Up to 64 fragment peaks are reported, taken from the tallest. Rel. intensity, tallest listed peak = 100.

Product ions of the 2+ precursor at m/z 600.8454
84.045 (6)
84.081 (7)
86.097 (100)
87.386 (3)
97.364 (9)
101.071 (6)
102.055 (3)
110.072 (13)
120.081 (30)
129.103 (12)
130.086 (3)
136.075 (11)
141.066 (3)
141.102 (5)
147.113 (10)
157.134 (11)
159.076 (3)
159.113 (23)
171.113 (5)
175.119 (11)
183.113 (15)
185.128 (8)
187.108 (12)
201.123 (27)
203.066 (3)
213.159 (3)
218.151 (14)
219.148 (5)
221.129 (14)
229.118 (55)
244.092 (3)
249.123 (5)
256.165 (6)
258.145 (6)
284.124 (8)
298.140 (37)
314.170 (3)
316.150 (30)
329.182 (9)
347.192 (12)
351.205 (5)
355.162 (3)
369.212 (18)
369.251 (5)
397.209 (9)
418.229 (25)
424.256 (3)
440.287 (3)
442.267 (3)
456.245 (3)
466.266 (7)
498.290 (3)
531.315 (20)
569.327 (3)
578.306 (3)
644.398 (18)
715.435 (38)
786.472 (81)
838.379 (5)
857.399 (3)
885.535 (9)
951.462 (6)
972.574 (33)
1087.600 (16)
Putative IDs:
1) LDSVAALIAEAK (prob. 99%)
Modifications: none
Molecular formula: C53H93N13O18
Precursor error: +0.1 ppm
Explained intensity: 75%
Bond coverage: 11 of 11
Protein match: Putative transcriptional regulator, MerR family (Pden_3477, A1B7Q4)
Residues: 88-99
Observed mass: 1199.676 Da
What each peak is: 84.045 -> immonium E-18, 84.081 -> immonium K-17, 86.097 -> immonium L/I, 102.055 -> immonium E, 129.103 -> y1-18, 130.086 -> y1-17, 147.113 -> y1, 157.134 -> int AL-28, 159.113 -> int SV-28, 171.113 -> int VA, 185.128 -> int AL, 187.108 -> int SV, 201.123 -> a2, 203.066 -> int DS, 218.151 -> y2, 229.118 -> b2, 256.165 -> int AAL, 258.145 -> int SVA, 298.140 -> b3-18, 314.170 -> int IAE, 316.150 -> b3, 329.182 -> y3-18, 347.192 -> y3, 369.251 -> int AALI, 397.209 -> b4-18, 418.229 -> y4, 531.315 -> y5, 644.398 -> y6, 715.435 -> y7, 786.472 -> y8, 885.535 -> y9, 972.574 -> y10, 1087.600 -> y11

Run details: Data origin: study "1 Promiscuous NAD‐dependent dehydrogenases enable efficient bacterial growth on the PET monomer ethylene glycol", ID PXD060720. Derived from Paracoccus denitrificans SD1. Experimental condition: material: cells. Proteins were subjected to digestion with trypsin. Instrument and fragmentation method: Orbitrap Exploris 480, HCD.